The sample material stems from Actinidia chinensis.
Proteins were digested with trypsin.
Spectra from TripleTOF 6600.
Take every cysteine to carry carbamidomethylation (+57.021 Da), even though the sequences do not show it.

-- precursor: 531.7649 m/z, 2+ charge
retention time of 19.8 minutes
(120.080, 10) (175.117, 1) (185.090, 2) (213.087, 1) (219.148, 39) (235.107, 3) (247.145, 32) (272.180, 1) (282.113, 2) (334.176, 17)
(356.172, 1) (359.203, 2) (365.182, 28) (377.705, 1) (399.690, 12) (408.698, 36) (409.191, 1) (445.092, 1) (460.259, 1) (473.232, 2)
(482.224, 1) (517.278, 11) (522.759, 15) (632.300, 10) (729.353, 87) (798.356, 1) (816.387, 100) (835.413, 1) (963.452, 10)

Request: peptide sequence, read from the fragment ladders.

In neutral form, the 2+ precursor at m/z 531.7649 has a mass of 1061.515 Da.

y series (read from the C-terminus; start 19.018, water plus a proton):
y1 175.117: +156.099 = R
y3 359.203: +184.086 = a mass that would fit P + S
y4 460.259: +101.056 = T
y5 517.278: +57.019 = G
y6 632.300: +115.022 = D
y7 729.353: +97.053 = P
y8 816.387: +87.034 = S
y9 963.452: +147.065 = F
End of the y ladder to MH+: 99.07 = V

The b-ion series, read from the N-terminus, with a start of 1.007 (one proton):
b2 247.145: +246.138 = a mass that would fit F + V
b3 334.176: +87.031 = S

Reading, N- to C-terminus: VFSPDGT<184.086>R (unresolved stretches are given as masses).

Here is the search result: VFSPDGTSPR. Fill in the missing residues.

- SP: calculated 184.085, observed 184.086
The peptide's calculated mass is 1061.514 Da.

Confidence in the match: 99%
Fragment matches:
175.117 y(1)
359.203 y(3)
460.259 y(4)
517.278 y(5)
632.300 y(6)
729.353 y(7)
365.182 y(7)(2+)
816.387 y(8)
408.698 y(8)(2+)
963.452 y(9)
482.224 y(9)(2+)
247.145 b(2)
334.176 b(3)
356.172 y(7)-18(2+)
399.690 y(8)-18(2+)
473.232 y(9)-18(2+)
219.148 a(2)
522.759 parent-18(2+)
213.087 internal PD
235.107 internal FS
120.080 immonium F